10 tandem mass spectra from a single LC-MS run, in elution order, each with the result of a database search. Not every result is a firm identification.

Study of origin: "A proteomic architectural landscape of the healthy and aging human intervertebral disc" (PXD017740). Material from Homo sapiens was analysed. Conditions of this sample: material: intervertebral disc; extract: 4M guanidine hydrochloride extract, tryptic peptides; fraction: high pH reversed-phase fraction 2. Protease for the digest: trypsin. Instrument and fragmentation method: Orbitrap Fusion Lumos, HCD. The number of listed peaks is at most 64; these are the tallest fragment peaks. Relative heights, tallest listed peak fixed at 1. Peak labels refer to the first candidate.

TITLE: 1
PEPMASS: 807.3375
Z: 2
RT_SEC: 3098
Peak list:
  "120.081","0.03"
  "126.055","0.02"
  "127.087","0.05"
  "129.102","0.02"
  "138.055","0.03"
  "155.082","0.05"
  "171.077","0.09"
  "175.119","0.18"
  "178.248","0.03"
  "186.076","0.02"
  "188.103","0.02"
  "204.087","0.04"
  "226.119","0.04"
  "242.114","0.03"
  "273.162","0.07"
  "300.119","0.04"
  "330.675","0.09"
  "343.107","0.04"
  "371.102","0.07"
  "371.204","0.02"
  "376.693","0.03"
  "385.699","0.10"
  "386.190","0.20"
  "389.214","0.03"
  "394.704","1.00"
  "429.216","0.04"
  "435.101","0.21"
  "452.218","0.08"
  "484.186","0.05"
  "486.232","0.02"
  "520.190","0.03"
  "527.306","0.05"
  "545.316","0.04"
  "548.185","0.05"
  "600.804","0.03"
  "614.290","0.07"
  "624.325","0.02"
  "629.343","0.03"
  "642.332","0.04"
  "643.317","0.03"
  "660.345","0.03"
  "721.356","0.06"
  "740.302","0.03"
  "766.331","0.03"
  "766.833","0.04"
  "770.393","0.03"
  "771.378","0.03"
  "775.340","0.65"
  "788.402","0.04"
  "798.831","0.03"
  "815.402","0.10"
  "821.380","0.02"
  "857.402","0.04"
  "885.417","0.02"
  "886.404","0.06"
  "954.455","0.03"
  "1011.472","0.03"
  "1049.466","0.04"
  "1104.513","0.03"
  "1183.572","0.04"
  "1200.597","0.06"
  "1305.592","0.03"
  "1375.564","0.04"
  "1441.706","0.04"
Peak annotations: {"y1": 175.119, "b4-CH4SO": 371.102, "y3-H2O": 371.204, "y6-H2O++": 385.699, "y6-NH3++": 386.190, "y3": 389.214, "y6++": 394.704, "b4": 435.101, "y7++": 452.218, "b5-CH4SO": 484.186, "internal DRVD": 486.232, "a5": 520.190, "y4-H2O": 527.306, "y4": 545.316, "b5": 548.185, "y5-H2O": 642.332, "y5-NH3": 643.317, "y5": 660.345, "y6-H2O": 770.393, "y6-NH3": 771.378, "prec-CH4SO++": 775.340, "y6": 788.402, "prec-NH3++": 798.831, "y7-H2O": 885.417, "y7-NH3": 886.404, "y8-NH3": 1049.466, "b12-CH4SO": 1375.564}
Peptide: C[Pyro-carbamidomethyl]SGM[Oxidation]LYDQDRVDR, probability 0.70; alternatively another sequence or form, probability 0.30

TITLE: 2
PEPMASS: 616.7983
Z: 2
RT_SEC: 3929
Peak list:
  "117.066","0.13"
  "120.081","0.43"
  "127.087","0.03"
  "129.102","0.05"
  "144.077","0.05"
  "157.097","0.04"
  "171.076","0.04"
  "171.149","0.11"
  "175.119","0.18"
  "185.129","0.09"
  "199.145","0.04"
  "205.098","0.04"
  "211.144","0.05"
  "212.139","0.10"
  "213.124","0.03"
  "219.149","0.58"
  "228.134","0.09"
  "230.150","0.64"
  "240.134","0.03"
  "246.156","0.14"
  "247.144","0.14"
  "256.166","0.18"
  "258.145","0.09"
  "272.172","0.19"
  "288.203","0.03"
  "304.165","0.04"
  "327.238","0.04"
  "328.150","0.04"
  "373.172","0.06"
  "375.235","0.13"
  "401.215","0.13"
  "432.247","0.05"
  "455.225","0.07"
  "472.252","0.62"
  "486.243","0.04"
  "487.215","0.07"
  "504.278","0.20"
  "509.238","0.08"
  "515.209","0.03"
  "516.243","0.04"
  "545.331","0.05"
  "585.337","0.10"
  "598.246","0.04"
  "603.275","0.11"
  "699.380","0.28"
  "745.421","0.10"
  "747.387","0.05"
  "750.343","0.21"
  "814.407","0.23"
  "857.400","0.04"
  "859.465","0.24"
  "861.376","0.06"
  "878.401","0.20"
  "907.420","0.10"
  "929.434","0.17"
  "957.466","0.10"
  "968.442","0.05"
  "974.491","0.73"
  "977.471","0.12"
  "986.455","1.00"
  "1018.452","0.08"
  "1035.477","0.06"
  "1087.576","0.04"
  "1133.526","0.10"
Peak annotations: {"imm F": 120.081, "y1": 175.119, "internal FG": 205.098, "internal IP": 211.144, "a2": 219.149, "internal NI": 228.134, "y2": 246.156, "b2": 247.144, "b3": 304.165, "y4-NH3": 455.225, "y4": 472.252, "y5": 585.337, "y6": 699.380, "y7": 814.407, "y8": 929.434, "y9-H2O": 968.442, "y9": 986.455, "y10": 1133.526}
Peptide: VFGN[Deamidated]N[Deamidated]NIPEAR, probability 0.98
Explained intensity: 46% | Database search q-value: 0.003

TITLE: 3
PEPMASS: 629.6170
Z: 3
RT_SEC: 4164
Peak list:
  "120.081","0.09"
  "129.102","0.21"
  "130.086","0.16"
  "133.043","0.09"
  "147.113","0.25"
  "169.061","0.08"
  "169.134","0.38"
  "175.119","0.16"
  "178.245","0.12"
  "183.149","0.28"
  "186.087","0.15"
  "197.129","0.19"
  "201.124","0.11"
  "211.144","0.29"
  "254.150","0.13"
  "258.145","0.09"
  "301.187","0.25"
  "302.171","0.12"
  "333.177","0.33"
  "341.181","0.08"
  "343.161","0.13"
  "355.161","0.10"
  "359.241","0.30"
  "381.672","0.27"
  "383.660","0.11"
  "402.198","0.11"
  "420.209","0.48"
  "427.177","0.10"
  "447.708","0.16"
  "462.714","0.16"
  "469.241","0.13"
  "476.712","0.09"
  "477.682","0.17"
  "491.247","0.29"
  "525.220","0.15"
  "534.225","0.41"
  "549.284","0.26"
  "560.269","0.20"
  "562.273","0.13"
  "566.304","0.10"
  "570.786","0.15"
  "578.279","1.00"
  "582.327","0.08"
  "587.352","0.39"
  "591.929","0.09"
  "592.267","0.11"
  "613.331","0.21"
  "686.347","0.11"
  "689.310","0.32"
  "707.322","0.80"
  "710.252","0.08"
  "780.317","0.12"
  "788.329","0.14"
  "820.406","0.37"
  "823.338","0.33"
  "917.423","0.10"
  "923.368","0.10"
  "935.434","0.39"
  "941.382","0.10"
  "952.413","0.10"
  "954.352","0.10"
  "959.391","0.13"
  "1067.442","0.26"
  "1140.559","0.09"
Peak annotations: {"y1-H2O": 129.102, "y1-NH3": 130.086, "imm C(cam)": 133.043, "y1": 147.113, "internal PV-CO": 169.134, "a2": 183.149, "internal PV": 197.129, "b2": 211.144, "internal PVG": 254.150, "y2-H2O": 258.145, "y3": 333.177, "internal PVGS": 341.181, "y4-H2O": 402.198, "y4": 420.209, "internal PVGSQ": 469.241, "y5": 491.247, "y6-H2O": 560.269, "y6": 578.279, "b6": 582.327, "y7-H2O": 689.310, "y7": 707.322, "y15-H2O++": 780.317, "y8": 820.406, "y9-H2O": 941.382, "y9": 959.391, "b10": 1067.442}
Peptide: LPVGSQC[Carbamidomethyl]SVDLESASGEK + an aluminium ion in place of three protons (+23.958 Da) (site open), probability 0.90

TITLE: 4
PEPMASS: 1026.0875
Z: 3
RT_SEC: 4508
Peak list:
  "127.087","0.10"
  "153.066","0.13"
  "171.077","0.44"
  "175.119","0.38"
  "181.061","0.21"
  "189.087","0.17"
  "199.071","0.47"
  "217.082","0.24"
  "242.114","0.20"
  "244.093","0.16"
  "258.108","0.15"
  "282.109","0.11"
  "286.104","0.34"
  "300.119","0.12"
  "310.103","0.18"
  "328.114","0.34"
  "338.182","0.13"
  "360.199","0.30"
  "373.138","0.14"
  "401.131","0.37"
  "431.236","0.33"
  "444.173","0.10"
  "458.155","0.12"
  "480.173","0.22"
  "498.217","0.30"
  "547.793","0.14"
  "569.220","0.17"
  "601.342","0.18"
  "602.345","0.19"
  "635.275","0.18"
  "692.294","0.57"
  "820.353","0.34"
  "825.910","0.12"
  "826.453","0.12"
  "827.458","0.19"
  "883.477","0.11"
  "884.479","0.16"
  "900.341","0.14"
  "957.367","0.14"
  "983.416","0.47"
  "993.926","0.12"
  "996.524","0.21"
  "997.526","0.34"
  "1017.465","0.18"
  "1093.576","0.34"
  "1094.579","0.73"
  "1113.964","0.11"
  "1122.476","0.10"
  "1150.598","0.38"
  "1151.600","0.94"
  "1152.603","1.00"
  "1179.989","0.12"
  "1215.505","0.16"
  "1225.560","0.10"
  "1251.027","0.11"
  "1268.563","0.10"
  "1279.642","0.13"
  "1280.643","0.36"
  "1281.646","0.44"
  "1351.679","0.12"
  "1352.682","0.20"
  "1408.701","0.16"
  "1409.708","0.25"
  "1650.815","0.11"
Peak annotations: {"y1": 175.119, "a2": 189.087, "b2-H2O": 199.071, "b2": 217.082, "internal AAD": 258.108, "b3-H2O": 328.114, "y2": 338.182, "internal DQE": 373.138, "internal ADQE": 444.173, "y3": 498.217, "y4": 635.275, "y5": 692.294, "y6": 820.353, "y7": 983.416, "y9": 1268.563}
Peptide: ESESTAADQEVC[Carbamidomethyl]EEGWNK[Carbamyl]YQGHC[Carbamidomethyl]YR, probability 0.30; alternatively another sequence or form, probability 0.70

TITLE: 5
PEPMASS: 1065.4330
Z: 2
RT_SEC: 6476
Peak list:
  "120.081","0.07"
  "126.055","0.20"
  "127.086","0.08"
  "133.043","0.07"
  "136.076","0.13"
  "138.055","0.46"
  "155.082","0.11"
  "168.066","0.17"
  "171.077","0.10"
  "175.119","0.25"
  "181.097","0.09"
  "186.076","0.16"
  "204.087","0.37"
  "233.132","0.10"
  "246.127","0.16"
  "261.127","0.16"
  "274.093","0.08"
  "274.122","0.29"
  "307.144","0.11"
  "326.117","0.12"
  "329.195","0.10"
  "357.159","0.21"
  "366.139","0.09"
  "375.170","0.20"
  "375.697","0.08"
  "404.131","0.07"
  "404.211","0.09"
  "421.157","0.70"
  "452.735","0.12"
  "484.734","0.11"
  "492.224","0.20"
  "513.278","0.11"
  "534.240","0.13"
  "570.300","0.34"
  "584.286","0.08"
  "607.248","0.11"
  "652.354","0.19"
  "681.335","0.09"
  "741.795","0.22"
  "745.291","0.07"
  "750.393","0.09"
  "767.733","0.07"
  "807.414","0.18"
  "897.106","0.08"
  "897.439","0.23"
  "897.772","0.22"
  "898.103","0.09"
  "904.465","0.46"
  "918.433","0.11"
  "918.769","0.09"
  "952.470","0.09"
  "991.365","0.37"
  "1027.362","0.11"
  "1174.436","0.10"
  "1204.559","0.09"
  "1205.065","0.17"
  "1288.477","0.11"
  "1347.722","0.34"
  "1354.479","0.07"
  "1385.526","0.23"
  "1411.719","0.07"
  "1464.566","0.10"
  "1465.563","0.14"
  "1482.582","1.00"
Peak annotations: {"imm F": 120.081, "a1": 133.043, "a2": 246.127, "b2": 274.122, "y2": 307.144, "b3-CH4SO": 357.159, "internal M[Oxidation]LN": 375.170, "b3": 421.157, "y4": 492.224, "b4": 534.240, "b5-CH4SO": 584.286, "y5": 607.248, "b6-CH4SO": 681.335, "y12++": 741.795, "y8": 1027.362, "y9": 1174.436, "y10": 1288.477, "y11": 1385.526, "y12-H2O": 1464.566, "y12-NH3": 1465.563, "y12": 1482.582}
Peptide: C[Carbamidomethyl]LM[Oxidation]LNPPNFC[Carbamidomethyl]EMDGQC[Carbamidomethyl]K, probability 0.99
Explained intensity: 40% | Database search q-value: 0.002 | Termini: one end was not made by the enzyme

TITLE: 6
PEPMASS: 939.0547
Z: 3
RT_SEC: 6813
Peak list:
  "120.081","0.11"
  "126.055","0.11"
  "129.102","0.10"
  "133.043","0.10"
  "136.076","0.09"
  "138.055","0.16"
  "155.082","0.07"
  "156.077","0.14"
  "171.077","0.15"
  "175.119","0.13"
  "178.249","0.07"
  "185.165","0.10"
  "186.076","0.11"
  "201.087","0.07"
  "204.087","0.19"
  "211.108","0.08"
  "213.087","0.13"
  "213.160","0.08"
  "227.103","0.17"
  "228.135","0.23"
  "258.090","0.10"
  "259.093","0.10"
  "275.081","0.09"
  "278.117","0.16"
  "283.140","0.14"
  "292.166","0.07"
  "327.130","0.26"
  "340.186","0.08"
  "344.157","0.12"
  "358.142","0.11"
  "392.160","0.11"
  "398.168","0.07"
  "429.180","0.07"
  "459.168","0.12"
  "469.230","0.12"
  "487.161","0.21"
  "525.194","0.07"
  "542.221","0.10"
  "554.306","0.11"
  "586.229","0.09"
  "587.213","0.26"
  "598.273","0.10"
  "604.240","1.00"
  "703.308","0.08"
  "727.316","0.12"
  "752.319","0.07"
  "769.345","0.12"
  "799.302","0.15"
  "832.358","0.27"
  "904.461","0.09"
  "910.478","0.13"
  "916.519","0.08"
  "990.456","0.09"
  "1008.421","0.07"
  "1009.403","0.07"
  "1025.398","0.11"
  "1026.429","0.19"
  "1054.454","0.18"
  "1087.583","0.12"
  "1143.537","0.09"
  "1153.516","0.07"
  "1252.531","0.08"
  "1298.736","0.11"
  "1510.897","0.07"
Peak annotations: {"imm C(cam)": 133.043, "b2-NH3": 211.108, "b2": 228.135, "y2": 278.117, "internal PAN": 283.140, "internal PDN": 327.130, "internal PEL": 340.186, "y3": 392.160, "internal PANN[Deamidated]": 398.168, "internal PELE": 469.230, "internal PDNC[Carbamidomethyl]": 487.161, "internal PANN[Deamidated]GS": 542.221, "y5-H2O": 586.229, "y5-NH3": 587.213, "internal PELEE": 598.273, "y5": 604.240, "y6": 703.308, "internal PELEEE": 727.316, "b8-NH3": 752.319, "b8": 769.345, "b10-H2O": 1008.421, "b10-NH3": 1009.403, "b10": 1026.429, "b12": 1252.531}
Peptide: VQPANN[Deamidated]GSPC[Carbamidomethyl]PELEEEAEC[Carbamidomethyl]VPDNC[Carbamidomethyl]V, probability 0.75; alternatively VQPAN[Deamidated]NGSPC[Carbamidomethyl]PELEEEAEC[Carbamidomethyl]VPDNC[Carbamidomethyl]V, probability 0.15

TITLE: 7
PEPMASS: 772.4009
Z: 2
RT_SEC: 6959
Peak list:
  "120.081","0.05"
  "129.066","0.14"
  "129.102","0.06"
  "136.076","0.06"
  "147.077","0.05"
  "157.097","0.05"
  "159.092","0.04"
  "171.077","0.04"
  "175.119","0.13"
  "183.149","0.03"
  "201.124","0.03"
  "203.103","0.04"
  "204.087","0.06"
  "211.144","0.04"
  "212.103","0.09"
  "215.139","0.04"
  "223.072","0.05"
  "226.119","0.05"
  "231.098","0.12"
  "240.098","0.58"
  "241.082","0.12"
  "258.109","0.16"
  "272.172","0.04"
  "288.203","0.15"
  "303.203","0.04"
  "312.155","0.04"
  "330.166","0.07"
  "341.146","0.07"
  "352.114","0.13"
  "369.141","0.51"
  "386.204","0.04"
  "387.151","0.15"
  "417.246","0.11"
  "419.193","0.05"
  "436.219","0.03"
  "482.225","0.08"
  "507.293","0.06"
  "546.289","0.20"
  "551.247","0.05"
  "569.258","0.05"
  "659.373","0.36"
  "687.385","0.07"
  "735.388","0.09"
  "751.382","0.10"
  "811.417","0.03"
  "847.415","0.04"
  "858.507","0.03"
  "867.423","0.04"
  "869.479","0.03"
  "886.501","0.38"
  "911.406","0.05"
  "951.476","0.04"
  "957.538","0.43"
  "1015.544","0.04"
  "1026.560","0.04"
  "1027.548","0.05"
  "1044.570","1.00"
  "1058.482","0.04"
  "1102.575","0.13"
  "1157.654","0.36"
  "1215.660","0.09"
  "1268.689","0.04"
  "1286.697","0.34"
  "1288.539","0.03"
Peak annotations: {"y1": 175.119, "internal LS": 201.124, "b2-H2O": 240.098, "b2-NH3": 241.082, "b2": 258.109, "y2": 288.203, "internal Q[Deamidated]LS-H2O": 312.155, "internal Q[Deamidated]LS": 330.166, "b3-H2O": 369.141, "internal LSAN": 386.204, "b3": 387.151, "y3": 417.246, "b4-H2O": 482.225, "y4": 546.289, "b5-H2O": 569.258, "y5": 659.373, "b8-H2O": 867.423, "y7-NH3": 869.479, "y7": 886.501, "y8": 957.538, "y9-H2O": 1026.560, "y9-NH3": 1027.548, "y9": 1044.570, "y10": 1157.654, "y11-H2O": 1268.689, "y11": 1286.697}
Peptide: EQQ[Deamidated]LSANIIEELR, probability 0.99
Explained intensity: 71% | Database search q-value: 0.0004

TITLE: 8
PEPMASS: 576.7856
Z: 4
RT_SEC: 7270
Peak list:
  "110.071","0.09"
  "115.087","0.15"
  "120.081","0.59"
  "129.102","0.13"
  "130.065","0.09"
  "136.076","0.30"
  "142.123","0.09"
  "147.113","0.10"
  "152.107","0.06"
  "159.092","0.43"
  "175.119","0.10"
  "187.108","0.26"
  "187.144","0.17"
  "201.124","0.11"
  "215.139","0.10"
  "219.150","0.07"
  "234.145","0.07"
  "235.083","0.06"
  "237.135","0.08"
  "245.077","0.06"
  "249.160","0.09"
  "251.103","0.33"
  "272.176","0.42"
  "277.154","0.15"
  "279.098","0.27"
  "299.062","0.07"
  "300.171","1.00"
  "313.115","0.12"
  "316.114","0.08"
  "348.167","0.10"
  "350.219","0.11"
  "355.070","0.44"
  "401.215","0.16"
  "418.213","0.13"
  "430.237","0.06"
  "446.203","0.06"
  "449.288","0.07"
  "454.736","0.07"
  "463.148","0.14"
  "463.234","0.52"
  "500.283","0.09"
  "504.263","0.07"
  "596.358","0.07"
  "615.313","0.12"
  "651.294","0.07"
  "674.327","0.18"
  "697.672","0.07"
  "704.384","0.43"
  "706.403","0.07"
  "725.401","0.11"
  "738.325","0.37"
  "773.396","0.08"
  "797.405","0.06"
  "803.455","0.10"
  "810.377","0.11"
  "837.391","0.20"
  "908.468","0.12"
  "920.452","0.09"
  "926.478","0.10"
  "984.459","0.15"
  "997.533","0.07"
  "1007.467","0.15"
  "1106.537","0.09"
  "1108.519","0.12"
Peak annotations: {"imm H": 110.071, "imm F": 120.081, "y1-H2O": 129.102, "imm Y": 136.076, "y1": 147.113, "a2": 187.144, "b2": 215.139, "y4": 504.263, "y5": 651.294, "y6-CH4SO": 674.327, "y6": 738.325, "y7-CH4SO": 773.396, "y13-H2O++": 797.405, "y7": 837.391, "b16-H2O++": 920.452, "y8": 984.459}
Peptide: LTSDYLK[Carbamidomethyl]EVDVFVSM[Oxidation]GYHK, probability 0.10; alternatively [Carbamidomethyl]-LTSDYLKEVDVFVSM[Oxidation]GYHK, probability 0.10; alternatively LTSDYLKE[Carbamidomethyl]VDVFVSM[Oxidation]GYHK, probability 0.10; alternatively another sequence or form, probability 0.70

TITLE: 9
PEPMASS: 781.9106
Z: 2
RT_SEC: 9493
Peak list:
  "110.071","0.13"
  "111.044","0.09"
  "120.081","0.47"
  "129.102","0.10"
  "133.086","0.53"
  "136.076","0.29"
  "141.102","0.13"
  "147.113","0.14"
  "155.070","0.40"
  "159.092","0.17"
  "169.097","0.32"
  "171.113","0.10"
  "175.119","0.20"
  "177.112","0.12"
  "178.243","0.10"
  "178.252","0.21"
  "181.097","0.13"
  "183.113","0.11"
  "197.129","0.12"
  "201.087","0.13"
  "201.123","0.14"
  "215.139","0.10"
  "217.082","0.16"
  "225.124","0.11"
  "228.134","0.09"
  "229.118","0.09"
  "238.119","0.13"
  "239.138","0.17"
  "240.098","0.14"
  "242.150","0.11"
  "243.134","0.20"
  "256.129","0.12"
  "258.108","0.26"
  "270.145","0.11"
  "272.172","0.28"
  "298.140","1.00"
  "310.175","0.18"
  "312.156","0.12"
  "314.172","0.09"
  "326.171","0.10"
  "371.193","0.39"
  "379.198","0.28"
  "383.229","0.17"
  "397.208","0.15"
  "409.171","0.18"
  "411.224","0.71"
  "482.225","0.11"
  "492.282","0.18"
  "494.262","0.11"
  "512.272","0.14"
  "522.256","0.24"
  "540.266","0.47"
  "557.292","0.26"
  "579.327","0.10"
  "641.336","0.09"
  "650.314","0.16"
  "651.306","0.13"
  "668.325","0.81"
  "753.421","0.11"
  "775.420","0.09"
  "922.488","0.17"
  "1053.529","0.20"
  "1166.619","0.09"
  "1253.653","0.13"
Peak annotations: {"imm F": 120.081, "y1-H2O": 129.102, "y1": 147.113, "b2": 239.138, "b3": 310.175, "b4-H2O": 379.198, "b4": 397.208, "b5-H2O": 492.282, "b6": 641.336, "y7": 775.420, "y8": 922.488, "y9": 1053.529, "y10": 1166.619, "y11": 1253.653}
Peptide: [Formyl]-LPASLMFEISDALK, probability 0.90
Explained intensity: 19% | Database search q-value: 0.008

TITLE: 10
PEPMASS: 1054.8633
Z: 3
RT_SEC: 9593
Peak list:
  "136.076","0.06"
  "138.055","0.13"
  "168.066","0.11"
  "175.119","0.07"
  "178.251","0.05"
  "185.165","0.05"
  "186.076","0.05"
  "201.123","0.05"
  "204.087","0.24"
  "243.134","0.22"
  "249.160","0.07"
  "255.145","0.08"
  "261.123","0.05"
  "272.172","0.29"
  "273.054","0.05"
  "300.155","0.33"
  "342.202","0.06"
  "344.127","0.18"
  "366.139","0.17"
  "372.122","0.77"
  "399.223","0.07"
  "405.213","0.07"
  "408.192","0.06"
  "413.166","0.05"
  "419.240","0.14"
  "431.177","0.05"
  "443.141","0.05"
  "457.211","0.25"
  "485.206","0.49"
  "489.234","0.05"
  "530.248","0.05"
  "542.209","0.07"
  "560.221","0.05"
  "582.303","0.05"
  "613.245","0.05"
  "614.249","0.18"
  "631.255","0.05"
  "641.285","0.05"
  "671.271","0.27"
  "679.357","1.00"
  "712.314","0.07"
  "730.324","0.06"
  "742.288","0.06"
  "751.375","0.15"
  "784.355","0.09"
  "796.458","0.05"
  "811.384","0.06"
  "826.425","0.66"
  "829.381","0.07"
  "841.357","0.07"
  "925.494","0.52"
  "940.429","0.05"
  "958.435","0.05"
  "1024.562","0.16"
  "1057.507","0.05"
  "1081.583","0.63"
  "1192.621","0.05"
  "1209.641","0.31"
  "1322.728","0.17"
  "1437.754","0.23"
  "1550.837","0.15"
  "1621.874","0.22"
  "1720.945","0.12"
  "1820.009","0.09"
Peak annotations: {"imm Y": 136.076, "y1": 175.119, "internal TV": 201.123, "internal IE": 243.134, "y2-NH3": 255.145, "internal PY": 261.123, "y2": 272.172, "b2": 273.054, "internal IEG": 300.155, "internal EVI": 342.202, "a3": 344.127, "b3": 372.122, "internal VIEG": 399.223, "internal FPY": 408.192, "y3": 419.240, "internal DDTV": 431.177, "a4": 457.211, "b4": 485.206, "y4": 582.303, "b5": 614.249, "b6": 671.271, "y5": 679.357, "b7": 784.355, "y6": 826.425, "y7": 925.494, "y8": 1024.562, "y9": 1081.583, "y10-NH3": 1192.621, "y10": 1209.641, "y11": 1322.728, "y12": 1437.754, "y13": 1550.837, "y14": 1621.874, "y15": 1720.945, "y16": 1820.009}
Peptide: C[Pyro-carbamidomethyl]EVIEGLEDDTVVVALDLQGVVFPYFPR, probability 0.75; alternatively another sequence or form, probability 0.25